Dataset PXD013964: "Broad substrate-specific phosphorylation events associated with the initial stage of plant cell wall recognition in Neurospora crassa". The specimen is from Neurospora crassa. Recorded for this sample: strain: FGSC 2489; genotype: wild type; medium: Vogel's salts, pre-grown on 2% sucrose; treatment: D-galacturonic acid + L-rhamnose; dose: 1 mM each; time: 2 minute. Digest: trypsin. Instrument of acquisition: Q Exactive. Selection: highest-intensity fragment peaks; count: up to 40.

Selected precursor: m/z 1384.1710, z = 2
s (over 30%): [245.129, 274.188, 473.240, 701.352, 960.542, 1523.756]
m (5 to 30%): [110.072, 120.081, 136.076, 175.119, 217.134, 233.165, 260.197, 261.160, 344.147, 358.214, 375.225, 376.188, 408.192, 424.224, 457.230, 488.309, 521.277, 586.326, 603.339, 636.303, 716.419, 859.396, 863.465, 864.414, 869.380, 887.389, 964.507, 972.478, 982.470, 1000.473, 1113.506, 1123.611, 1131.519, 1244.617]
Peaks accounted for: imm. H = 110.072 | imm. F = 120.081 | imm. Y = 136.076 | y_1 = 175.119 | y_2 = 274.188 | int(LMI) = 358.214 | y_5-NH3 = 636.303 | a_8 = 859.396 | y_7 = 863.465 | b_8-H2O = 869.380 | b_8 = 887.389 | y_8 = 964.507 | a_9 = 972.478 | b_9-H2O = 982.470 | b_9 = 1000.473 | b_10-H2O = 1113.506 | b_10 = 1131.519 | b_11 = 1244.617 | y_12 = 1523.756
Best hit: EIYGEGTHLMIPWFETPITYDVR - very likely
PTMs: none | Calculated mass: 2766.3363 Da | Error: -3.2 ppm | Share of listed intensity explained: 45% | Species: Neurospora crassa | Neutral mass: 2766.327 Da | Residues the ladder does not order: E1-H8, P12-E15, P17-D21